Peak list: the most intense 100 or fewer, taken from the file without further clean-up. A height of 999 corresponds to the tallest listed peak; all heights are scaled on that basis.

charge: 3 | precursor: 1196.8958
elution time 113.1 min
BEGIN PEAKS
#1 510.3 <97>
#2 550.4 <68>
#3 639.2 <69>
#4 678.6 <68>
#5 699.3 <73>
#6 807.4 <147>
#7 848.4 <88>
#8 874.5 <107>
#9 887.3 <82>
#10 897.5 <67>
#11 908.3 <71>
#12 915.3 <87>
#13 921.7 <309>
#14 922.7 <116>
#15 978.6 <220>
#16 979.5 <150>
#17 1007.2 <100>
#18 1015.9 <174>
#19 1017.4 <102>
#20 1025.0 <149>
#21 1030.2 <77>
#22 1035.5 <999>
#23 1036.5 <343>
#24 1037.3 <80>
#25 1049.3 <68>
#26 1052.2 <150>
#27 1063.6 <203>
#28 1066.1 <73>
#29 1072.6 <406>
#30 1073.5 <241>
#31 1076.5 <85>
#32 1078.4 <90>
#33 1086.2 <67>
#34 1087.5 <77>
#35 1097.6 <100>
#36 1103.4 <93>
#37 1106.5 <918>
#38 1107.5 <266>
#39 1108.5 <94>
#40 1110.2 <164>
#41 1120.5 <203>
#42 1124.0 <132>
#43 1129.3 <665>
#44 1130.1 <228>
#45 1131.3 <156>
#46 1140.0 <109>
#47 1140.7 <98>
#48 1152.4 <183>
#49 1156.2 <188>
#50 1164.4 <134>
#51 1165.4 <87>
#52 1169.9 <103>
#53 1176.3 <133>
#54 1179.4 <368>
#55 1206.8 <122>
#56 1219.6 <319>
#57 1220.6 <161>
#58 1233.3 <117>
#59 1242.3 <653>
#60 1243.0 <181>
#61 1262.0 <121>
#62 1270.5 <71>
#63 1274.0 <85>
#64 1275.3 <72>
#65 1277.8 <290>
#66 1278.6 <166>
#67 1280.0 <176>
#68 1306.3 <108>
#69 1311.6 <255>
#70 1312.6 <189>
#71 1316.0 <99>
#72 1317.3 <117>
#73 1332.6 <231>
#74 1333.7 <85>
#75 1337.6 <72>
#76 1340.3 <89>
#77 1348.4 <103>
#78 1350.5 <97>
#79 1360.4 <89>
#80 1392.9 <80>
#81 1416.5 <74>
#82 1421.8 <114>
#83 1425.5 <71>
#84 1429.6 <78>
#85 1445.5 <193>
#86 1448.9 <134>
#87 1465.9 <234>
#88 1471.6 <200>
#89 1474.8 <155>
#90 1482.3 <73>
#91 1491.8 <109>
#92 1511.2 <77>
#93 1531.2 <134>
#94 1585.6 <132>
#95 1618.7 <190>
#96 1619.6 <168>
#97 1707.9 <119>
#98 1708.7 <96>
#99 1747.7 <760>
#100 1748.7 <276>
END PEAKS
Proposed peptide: (tmtpro)-N(deam)GM(ox)QGDC(cam)NLC(cam)FEPDALLLIAGGNFEDQLR, 0.70; else (tmtpro)-NGM(ox)QGDC(cam)N(deam)LC(cam)FEPDALLLIAGGNFEDQLR, 0.15
Too few site-determining ions to place the modification firmly.
From protein: Zinc transporter ZIP12 (SLC39A12, Q504Y0)
Organism: Homo sapiens
Neutral mass: 3587.666 Da
Assignments, taking the likeliest candidate:
* 807.4 = y6
* 921.7 = y17²⁺
* 978.6 = y8
* 979.5 = y8 M+1
* 1015.9 = b15²⁺
* 1035.5 = y9
* 1036.5 = y9 M+1
* 1063.6 = b16-H2O²⁺
* 1072.6 = b16²⁺
* 1106.5 = y10
* 1107.5 = y10 M+1
* 1129.3 = b17²⁺
* 1219.6 = y11
* 1220.6 = y11 M+1
* 1233.3 = b19-H2O²⁺
* 1242.3 = b19²⁺
* 1277.8 = b20²⁺
* 1306.3 = b21²⁺
* 1311.6 = b9
* 1312.6 = b9 M+1
* 1332.6 = y12
* 1333.7 = y12 M+1
* 1471.6 = b10
* 1618.7 = b11
* 1619.6 = b11 M+1
* 1707.9 = b28²⁺
* 1747.7 = b12
* 1748.7 = b12 M+1

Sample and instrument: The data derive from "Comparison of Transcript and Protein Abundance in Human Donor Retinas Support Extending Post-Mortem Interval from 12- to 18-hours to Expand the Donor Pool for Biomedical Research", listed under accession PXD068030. This sample is of Homo sapiens origin. Recorded for this sample: material: retina (macular punch inferior to fovea); mixed in multiplex: post-mortem interval 12 h and 18 h, 7 donors; fraction: high pH fraction 25% acetonitrile. Peptides were generated by digestion with trypsin. Acquisition: CID on Orbitrap Eclipse. Fragments were measured at unit resolution, so match them within 0.5 m/z.